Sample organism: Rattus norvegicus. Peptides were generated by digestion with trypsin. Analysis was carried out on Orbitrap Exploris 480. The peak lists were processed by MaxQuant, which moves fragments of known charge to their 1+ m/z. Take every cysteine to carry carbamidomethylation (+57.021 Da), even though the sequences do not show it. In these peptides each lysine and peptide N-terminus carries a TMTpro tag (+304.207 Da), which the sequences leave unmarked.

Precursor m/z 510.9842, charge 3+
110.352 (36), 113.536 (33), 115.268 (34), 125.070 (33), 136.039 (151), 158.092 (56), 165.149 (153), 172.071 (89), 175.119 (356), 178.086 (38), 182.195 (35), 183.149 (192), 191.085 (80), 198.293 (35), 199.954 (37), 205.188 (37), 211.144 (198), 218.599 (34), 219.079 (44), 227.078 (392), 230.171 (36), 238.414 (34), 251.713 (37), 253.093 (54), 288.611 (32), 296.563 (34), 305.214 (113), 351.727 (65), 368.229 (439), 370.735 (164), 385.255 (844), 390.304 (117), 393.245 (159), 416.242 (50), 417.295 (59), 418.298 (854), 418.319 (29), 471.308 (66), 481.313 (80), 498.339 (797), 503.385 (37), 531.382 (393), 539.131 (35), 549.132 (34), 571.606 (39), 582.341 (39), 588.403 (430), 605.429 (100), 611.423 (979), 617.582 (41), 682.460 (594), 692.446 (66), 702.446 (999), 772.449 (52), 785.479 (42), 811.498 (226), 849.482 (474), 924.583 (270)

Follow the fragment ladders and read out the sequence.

The precursor at m/z 510.9842 with charge 3+ has a neutral mass of 1529.931 Da.

y series read C-terminus first; origin at water plus a proton (19.018):
y1 175.119: +156.101 = R
y3 385.255: +210.136 = possibly L/I + P
y4 498.339: +113.084 = L/I
y5 611.423: +113.084 = L/I
y6 682.460: +71.037 = A
Final y -> MH+: 848.48 = an unassigned stretch

b ladder (N-terminus first), start = proton (1.007):
b1 418.298: +417.291 = L/I with the terminal +304.21
b2 531.382: +113.084 = L/I
b3 588.403: +57.021 = G
b4 702.446: +114.043 = N
b5 849.482: +147.036 = M(+15.99)

Result: LLGNM[Oxidation]ALL[gap 210.136]R, incomplete where a mass is shown. I and L are not distinguished.

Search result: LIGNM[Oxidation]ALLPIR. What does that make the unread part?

PI weighs 210.137, for the gap of 210.136.
Calculated mass 1529.929 Da; observed 1529.931 Da.

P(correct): 0.99
Fragment ions:
158.092: y_1-NH3
172.071: internal GN
175.119: y_1
183.149: internal LP-CO
191.085: internal M[Oxidation]A-CO
211.144: internal LP
219.079: internal M[Oxidation]A
305.214: tag ion
368.229: y_3-NH3
385.255: y_3
390.304: a_1
418.298: b_1
481.313: y_4-NH3
498.339: y_4
503.385: a_2
531.382: b_2
588.403: b_3
611.423: y_5
682.460: y_6
702.446: b_4
785.479: b_5-CH4SO
849.482: b_5